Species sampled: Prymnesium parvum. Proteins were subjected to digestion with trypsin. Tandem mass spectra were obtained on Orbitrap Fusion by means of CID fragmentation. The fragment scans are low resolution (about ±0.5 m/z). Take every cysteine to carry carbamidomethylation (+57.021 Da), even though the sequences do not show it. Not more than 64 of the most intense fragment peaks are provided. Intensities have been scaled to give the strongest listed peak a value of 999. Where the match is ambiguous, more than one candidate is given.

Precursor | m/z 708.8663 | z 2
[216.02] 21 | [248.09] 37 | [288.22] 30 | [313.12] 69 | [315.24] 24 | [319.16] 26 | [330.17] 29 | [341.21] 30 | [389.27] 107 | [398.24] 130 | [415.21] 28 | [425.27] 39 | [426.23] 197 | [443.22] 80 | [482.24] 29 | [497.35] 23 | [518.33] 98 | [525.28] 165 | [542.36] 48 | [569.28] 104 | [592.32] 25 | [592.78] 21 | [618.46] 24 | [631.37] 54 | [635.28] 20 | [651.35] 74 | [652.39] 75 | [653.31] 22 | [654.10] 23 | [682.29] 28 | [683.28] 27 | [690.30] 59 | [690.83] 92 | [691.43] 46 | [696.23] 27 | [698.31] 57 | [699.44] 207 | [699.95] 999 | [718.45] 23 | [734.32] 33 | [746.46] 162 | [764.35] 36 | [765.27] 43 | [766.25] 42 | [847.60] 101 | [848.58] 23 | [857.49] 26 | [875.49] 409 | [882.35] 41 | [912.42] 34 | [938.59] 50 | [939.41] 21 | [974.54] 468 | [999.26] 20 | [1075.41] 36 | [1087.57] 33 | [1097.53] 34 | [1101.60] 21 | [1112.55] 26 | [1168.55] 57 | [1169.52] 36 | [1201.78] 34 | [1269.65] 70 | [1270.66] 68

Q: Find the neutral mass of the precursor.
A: 1415.718 Da [(m/z − 1.00728) × 2].

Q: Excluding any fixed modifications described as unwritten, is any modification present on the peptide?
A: No, there is none to report.

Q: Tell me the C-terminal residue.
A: Arginine, symbol R.

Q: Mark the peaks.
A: 288.22 (y2); 389.27 (y3); 518.33 (y4); 631.37 (y5); 746.46 (y6); 875.49 (y7); 974.54 (y8); 1087.57 (y9); 1201.78 (y10); 216.02 (b2); 330.17 (b3); 443.22 (b4); 542.36 (b5); 857.49 (y7-H2O); 313.12 (b3-NH3); 425.27 (b4-H2O); 426.23 (b4-NH3); 525.28 (b5-NH3); 882.35 (b8-NH3); 1112.55 (b10-NH3); 415.21 (a4); 1101.60 (a10); 699.95 (prec-H2O 2+)

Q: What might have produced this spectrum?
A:
  QSNIVEDLETLR	very strong